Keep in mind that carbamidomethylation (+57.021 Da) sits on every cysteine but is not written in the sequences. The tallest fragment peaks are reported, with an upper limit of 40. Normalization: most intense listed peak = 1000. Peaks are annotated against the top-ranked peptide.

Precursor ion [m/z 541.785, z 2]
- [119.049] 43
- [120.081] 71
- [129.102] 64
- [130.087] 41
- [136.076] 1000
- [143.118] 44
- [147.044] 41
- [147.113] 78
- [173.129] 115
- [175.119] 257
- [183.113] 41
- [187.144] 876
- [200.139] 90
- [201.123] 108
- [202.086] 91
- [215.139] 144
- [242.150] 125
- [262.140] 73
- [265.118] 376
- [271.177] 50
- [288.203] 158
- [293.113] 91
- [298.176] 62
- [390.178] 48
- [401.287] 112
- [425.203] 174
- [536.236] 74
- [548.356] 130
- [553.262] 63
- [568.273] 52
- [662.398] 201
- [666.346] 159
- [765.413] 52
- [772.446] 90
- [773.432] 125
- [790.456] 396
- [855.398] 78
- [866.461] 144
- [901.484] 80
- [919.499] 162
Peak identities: 136.076 is imm(Y) | 790.456 is y6 | 265.118 is a2 | 175.119 is y1 | 662.398 is y5 | 919.499 is y7 | 288.203 is y2 | 548.356 is y4 | 773.432 is y6-NH3 | 401.287 is y3 | 293.113 is b2 | 901.484 is y7-H2O | 120.081 is imm(F) | 271.177 is y2-NH3 | 390.178 is QNF internal
Peptide call: YEQNFIIR [firm]
Molecular formula: C50H75N13O14; Theoretical neutral mass: 1081.5556 Da; Matched intensity: 53%; Bonds covered: 7 of 7; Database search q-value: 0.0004; Observed mass: 1081.555 Da

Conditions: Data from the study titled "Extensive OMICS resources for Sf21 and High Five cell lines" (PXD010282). The study's record names Spodoptera frugiperda and Trichoplusia ni. Conditions of this sample: strain: Sf21; material: cells; extract: tryptic peptides, high pH reversed-phase prefractionated; method: MaxQuant Andromeda peak list, HCD FTMS. Protease: trypsin. Fragments with a clear isotope pattern were recalculated as singly charged ions.